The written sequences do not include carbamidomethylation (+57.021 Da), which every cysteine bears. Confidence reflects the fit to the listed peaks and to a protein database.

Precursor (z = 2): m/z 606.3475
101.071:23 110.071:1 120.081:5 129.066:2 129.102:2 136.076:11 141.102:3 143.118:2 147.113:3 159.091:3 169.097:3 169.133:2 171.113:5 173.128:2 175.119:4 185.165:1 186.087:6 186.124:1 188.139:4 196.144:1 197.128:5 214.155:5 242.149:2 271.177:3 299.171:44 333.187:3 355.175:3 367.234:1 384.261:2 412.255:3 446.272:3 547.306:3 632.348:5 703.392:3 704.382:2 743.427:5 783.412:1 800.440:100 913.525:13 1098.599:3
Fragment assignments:
ion	m/z
imm Q	101.071
int. PA-CO	141.102
a2	143.118
imm W	159.091
int. PA	169.097
b2	171.113
y1	175.119
int. GQ	186.087
int. QL-CO	214.155
int. QL	242.149
a3	271.177
b3	299.171
y3	333.187
int. PAW	355.175
a4	384.261
b4	412.255
y4	446.272
y5	632.348
y6	703.392
y7-NH3	783.412
y7	800.440
y8	913.525
y10	1098.599
Proposed peptides:
  LGQLPAWLGTR, 0.99
PTMs: none
Elemental formula: C56H90N16O14
Matched intensity: 82%
Source protein: ATP synthase membrane subunit f (atp5mf, F6P873)
Position in protein: 18-28
Protein's organism: Danio rerio
Stretches of unproven order: G9-T10

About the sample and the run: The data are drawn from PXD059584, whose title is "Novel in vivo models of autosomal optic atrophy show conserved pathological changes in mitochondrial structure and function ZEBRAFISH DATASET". The analysed material came from Danio rerio. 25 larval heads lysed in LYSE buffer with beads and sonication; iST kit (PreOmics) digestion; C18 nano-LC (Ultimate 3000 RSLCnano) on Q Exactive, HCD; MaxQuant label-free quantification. Sample details: material: larval heads. Enzymatic digestion was performed using trypsin. The instrument used was Q Exactive. Peaks come from MaxQuant's processed lists, in which most multiply charged fragments are given as 1+.